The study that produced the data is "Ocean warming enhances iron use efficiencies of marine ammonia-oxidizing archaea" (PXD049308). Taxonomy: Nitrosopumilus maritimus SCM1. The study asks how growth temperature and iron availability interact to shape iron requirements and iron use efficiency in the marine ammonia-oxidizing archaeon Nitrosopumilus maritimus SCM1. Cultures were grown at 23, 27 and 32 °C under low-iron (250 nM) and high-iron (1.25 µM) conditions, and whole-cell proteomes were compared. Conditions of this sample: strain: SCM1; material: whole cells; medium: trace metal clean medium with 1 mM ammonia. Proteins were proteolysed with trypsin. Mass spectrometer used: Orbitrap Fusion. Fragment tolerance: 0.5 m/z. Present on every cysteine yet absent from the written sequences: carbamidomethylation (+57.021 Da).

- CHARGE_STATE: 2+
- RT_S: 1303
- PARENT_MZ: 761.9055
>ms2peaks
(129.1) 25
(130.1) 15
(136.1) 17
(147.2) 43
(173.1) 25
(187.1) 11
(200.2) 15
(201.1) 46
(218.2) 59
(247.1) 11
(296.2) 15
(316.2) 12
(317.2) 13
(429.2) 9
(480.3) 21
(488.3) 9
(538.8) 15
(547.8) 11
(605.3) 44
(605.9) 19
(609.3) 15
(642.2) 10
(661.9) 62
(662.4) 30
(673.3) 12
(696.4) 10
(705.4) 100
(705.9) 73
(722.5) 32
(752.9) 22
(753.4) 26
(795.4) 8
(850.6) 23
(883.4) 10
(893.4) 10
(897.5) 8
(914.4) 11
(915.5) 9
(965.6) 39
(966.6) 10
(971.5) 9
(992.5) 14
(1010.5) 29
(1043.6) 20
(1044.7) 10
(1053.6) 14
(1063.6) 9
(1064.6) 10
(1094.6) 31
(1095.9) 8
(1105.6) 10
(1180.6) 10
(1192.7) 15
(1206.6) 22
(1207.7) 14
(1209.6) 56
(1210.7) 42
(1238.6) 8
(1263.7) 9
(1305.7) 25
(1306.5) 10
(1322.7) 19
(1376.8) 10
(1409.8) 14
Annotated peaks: y(1) (147.2), y(2) (218.2), y(3) (317.2), y(4) (480.3), y(5) (609.3), y(6) (722.5), y(7) (850.6), y(8) (965.6), y(9) (1094.6), y(9)²⁺ (547.8), y(10) (1209.6), y(10)²⁺ (605.3), y(11) (1322.7), y(11)²⁺ (661.9), y(12) (1409.8), y(12)²⁺ (705.4), b(2) (201.1), b(4) (429.2), b(6) (673.3), b(8) (914.4), b(9) (1043.6), b(10) (1206.6), b(11) (1305.7), b(12) (1376.8), y(1)-H2O (129.1), y(2)-H2O (200.2), b(3)-H2O (296.2), b(8)-NH3 (897.5), a(2) (173.1), p-H2O²⁺ (752.9), immonium Y (136.1), y(8) 13C (966.6), b(9) 13C (1044.7), b(10) 13C (1207.7), y(10) 13C (1210.7), b(11) 13C (1306.5)
Assignment: ISIDEDKIEYVAK
Assignment confidence: very high, 99%
Theoretical neutral mass: 1521.7926 Da
Explained intensity: 69%
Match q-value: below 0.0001
Protein's organism: Nitrosopumilus maritimus